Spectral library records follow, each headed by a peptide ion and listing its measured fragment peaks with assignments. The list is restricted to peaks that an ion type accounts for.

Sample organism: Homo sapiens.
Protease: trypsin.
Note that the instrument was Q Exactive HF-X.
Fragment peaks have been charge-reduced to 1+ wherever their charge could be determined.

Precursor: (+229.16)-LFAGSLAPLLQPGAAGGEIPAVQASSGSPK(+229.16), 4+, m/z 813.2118
101.071; 5 = imm(Q)
120.081; 4 = imm(F)
141.102; 3 = int(AP-CO)
155.081; 5 = int(PG)
169.097; 10 = int(AP)
172.108; 3 = int(QA-CO)
183.149; 14 = int(PL-CO)
200.103; 3 = int(QA)
211.144; 17 = int(PL)
226.119; 10 = int(QP)
228.134; 3 = int(VQ)
230.170; 9 = intact tag
237.168; 3 = y2++
242.150; 3 = int(LQ)
244.093; 3 = int(GGE)
297.156; 7 = int(PGAA)
315.130; 3 = int(AGGE)
324.228; 7 = int(PLL)
343.254; 4 = b1+
376.276; 11 = y1+
396.224; 8 = y6++
452.287; 10 = int(PLLQ)
467.261; 3 = int(PAVQA)
473.329; 52 = y2+
490.323; 4 = b2+
560.360; 14 = y3+
617.382; 24 = y4+
687.404; 10 = b5-H2O+
704.415; 10 = y5+
705.415; 26 = b5+
790.503; 5 = a6+
791.448; 22 = y6+
800.488; 13 = b6-H2O+
818.498; 35 = b6+
862.484; 15 = y7+
889.535; 100 = b7+
972.531; 3 = y8-H2O+
973.518; 3 = y8-NH3+
986.588; 10 = b8+
990.542; 10 = y8+
1099.672; 19 = b9+
1212.757; 11 = b10+
1239.692; 4 = y11-H2O+
1257.700; 22 = y11+
1340.814; 11 = b11+
Chance of being right: 99%

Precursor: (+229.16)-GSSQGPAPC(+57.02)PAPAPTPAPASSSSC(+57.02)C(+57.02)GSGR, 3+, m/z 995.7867
141.102; 23 = int(PA-CO)
169.097; 39 = int(PA)
171.113; 12 = int(PT-CO)
181.097; 6 = int(PT-H2O)
199.108; 12 = int(PT)
230.096; 16 = int(PC(+57.02)-CO)
230.170; 2 = intact tag
252.134; 3 = int(APT-H2O)
256.129; 3 = int(PAS)
258.091; 32 = int(PC(+57.02))
266.150; 11 = int(PAP)
270.145; 4 = int(APT)
329.128; 3 = int(APC(+57.02))
337.187; 15 = int(PAPA)
355.143; 3 = int(PC(+57.02)P)
367.197; 18 = int(PAPT)
374.223; 2 = b2+
376.194; 3 = y4+
426.180; 21 = int(PAPC(+57.02))
461.254; 5 = b3+
535.287; 3 = int(PAPAPT)
536.225; 2 = y5+
561.319; 4 = a4+
589.314; 18 = b4+
594.270; 6 = int(PAPC(+57.02)PA)
646.336; 25 = b5+
743.389; 9 = b6+
783.285; 5 = y7+
786.431; 30 = a7+
814.426; 98 = b7+
870.318; 7 = y8+
957.351; 8 = y9+
1043.514; 16 = a9+
1044.381; 17 = y10+
1071.509; 41 = b9+
1115.419; 9 = y11+
1194.463; 8 = y12-H2O+
1211.603; 18 = a11+
1212.473; 100 = y12+
1239.598; 38 = b11+
1283.508; 10 = y13+
1363.535; 2 = y14-NH3+
1379.685; 5 = a13+
1380.562; 73 = y14+
1407.689; 11 = b13+
1481.610; 3 = y15+
1560.647; 3 = y16-H2O+
1578.661; 37 = y16+
1746.751; 30 = y18+
1914.840; 7 = y20+
Chance of being right: 99%

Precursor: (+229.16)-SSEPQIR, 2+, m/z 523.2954
101.071; 2 = imm(Q)
102.055; 1 = imm(E)
112.087; 4 = imm(R-NH3)
157.108; 1 = y1-H2O+
158.092; 6 = y1-NH3+
175.119; 28 = y1+
230.170; 18 = intact tag
271.175; 4 = y2-NH3+
288.203; 4 = y2+
317.202; 4 = b1+
339.202; 3 = int(PQI)
404.234; 4 = b2+
496.287; 5 = y4-NH3+
505.282; 7 = a3+
513.314; 22 = y4+
533.277; 31 = b3+
630.329; 4 = b4+
729.389; 3 = y6+
730.393; 6 = a5+
758.388; 14 = b5+
1045.583; 100 = precursor+
Chance of being right: 98%

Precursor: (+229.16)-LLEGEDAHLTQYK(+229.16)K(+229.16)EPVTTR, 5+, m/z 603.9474
102.055; 3 = imm(E)
110.071; 22 = imm(H)
112.087; 4 = imm(R-NH3)
136.076; 2 = imm(Y)
175.119; 7 = y1+
209.103; 4 = int(AH)
223.155; 2 = int(HL-CO)
230.170; 10 = intact tag
251.150; 3 = int(HL)
343.254; 5 = b1+
456.339; 5 = b2+
573.336; 5 = y5+
585.381; 6 = b3+
600.546; 2 = precursor-NH3^5
600.747; 2 = precursor-NH3^5 iso1
642.399; 6 = b4+
771.447; 3 = b5+
886.472; 17 = b6+
957.510; 11 = b7+
1066.576; 2 = a8+
1094.569; 5 = b8+
1421.294; 2 = b19++
1579.958; 2 = y9+
1708.017; 4 = y10+
1904.137; 2 = y12-H2O+
1922.148; 42 = y12+
2041.201; 3 = y13-H2O+
2059.207; 26 = y13+
2130.246; 10 = y14+
2245.273; 4 = y15+
2413.327; 100 = y17-H2O+
2431.341; 4 = y17+
Chance of being right: 99%